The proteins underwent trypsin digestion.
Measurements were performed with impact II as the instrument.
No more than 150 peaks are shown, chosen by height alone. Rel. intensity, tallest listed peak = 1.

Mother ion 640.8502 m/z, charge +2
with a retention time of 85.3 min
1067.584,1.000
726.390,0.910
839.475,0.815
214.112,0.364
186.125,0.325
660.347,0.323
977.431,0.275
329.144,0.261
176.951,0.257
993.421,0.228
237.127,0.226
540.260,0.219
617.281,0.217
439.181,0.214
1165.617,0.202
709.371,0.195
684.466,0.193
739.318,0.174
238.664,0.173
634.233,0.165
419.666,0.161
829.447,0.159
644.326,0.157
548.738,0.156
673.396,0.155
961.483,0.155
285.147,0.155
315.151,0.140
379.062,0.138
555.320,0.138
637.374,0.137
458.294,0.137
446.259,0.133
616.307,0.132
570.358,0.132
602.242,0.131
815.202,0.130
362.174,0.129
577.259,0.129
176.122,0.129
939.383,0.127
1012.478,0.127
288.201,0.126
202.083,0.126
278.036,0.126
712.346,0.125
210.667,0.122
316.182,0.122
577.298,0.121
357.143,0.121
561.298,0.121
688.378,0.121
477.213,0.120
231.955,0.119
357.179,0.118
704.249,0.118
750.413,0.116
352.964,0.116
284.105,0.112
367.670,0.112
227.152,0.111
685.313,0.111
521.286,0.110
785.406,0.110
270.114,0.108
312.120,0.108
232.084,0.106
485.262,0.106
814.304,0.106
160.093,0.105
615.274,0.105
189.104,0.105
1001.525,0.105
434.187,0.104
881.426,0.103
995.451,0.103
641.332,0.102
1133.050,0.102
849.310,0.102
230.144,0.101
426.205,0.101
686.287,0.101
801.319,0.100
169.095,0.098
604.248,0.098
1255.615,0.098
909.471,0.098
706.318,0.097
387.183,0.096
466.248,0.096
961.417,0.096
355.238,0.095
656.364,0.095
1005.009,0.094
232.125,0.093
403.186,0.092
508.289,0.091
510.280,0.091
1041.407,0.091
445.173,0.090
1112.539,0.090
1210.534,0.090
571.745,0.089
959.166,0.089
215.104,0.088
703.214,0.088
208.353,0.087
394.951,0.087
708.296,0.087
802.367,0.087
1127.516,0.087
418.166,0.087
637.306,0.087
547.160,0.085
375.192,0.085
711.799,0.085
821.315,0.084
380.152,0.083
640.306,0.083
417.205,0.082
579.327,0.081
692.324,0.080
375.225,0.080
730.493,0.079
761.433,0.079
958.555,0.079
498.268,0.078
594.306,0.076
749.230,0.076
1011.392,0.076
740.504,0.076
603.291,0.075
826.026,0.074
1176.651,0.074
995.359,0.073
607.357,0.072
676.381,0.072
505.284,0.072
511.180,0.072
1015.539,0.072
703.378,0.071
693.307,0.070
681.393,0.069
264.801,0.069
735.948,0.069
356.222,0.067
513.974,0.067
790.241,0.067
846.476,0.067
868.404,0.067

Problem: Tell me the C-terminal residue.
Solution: R, that is, arginine.

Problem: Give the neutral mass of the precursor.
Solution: Applying (m/z − 1.00728) × 2 yields 1279.686 Da.

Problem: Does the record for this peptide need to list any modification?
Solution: No reportable modification.

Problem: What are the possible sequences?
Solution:
1. NVDIIFASFVR, 0.99

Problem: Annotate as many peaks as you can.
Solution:
ion	m/z
y4	508.289
y5	579.327
y6	726.390
y7	839.475
y9	1067.584
b3	329.144
y6-17	709.371
b3-17	312.120
a2	186.125

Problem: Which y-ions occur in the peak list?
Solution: y4, y5, y6, y7 and y9.

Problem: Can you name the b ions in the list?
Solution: b3.

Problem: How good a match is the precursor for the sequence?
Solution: By calculation the m/z is 640.8535, which means an error of -5.2 ppm.

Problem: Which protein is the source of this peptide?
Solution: Pyruvate kinase PKLR (Pklr, P12928), residues 279 to 289.